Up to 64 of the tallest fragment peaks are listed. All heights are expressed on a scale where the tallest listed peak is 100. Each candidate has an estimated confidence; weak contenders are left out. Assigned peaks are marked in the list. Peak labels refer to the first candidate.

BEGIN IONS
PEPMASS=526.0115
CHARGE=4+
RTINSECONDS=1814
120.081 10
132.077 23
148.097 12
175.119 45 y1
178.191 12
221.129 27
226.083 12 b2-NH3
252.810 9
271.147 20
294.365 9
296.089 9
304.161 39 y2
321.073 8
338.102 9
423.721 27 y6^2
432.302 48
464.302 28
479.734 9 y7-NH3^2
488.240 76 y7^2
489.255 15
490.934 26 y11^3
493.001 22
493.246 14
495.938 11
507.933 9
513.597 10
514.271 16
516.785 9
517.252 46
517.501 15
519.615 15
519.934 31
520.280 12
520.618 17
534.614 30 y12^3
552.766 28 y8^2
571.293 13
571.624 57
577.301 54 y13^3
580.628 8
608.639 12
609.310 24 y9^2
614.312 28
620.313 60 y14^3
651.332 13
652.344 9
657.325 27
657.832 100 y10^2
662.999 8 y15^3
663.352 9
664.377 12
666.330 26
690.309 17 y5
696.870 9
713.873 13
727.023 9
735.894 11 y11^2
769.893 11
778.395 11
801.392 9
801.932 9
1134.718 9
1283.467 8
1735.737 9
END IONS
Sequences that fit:
#1 NQEQMK[Dimethyl]PLEEK[Dimethyl]QEEER [0.90]
Modifications: dimethylation on K6 and dimethylation on K11 | Theoretical neutral mass: 2100.0157 Da | Precursor error: +0.6 ppm | Share of listed intensity explained: 42% | Bonds covered: 13 of 15 | Protein: 26S proteasome regulatory subunit 4 (Psmc1, P62192) | Residues: 81-96 | Organism: Mus musculus

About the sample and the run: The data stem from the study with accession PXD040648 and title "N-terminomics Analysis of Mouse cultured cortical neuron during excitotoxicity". Sample: Mus musculus. Sample conditions: strain: C57BL/6; material: primary cortical neurons (embryonic, 7 days in vitro); medium: neurobasal medium with B27; extract: N-terminal peptide enrichment (TAILS); fraction: fraction 1. Protease: trypsin. Instrument and fragmentation method: LTQ Orbitrap, HCD.